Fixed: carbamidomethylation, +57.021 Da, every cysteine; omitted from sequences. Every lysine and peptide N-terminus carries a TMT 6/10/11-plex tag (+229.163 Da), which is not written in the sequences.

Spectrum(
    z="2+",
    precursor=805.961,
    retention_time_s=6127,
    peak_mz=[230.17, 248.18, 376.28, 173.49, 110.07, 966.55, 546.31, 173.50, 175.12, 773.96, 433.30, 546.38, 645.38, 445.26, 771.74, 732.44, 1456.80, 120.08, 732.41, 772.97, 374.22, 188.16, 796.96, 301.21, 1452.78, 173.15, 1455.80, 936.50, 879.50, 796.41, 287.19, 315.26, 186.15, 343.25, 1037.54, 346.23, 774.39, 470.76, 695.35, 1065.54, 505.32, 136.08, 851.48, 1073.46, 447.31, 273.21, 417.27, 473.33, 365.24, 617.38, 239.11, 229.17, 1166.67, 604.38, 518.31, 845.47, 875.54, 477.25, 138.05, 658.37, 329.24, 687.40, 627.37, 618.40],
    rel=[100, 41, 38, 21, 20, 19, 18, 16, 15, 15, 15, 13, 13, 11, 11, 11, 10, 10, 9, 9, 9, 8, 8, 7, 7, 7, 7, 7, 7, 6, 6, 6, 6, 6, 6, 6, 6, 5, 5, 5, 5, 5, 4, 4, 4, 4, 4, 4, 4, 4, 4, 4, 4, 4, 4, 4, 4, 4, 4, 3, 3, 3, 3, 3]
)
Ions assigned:
230.17  intact tag
376.28  y1+
966.55  y7+
546.31  b4+
433.30  y2+
546.38  y3+
645.38  b5+
445.26  b3+
732.44  y5+
120.08  imm(F)
732.41  b6+
374.22  b2+
796.96  precursor-H2O++
936.50  b8+
287.19  b1+
1037.54  a9+
346.23  a2+
1065.54  b9+
417.27  a3+
617.38  a5+
1166.67  y9+
518.31  a4+
627.37  b5-H2O+
Best match: GSATVSFGELGK
Reliability: 0.99
Modified residues: only the fixed ones; Molecular formula: C66[13C]8H121N15[15N]2O22; Calculated monoisotopic mass: 1609.9081 Da; Intensity explained: 50%; Precursor neutral mass: 1609.907 Da; Residues whose order the peaks leave open: none

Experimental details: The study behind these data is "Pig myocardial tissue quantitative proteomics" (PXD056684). The sample was prepared from Sus scrofa domesticus. Digestion enzyme: trypsin. These are HCD spectra acquired on Orbitrap Fusion.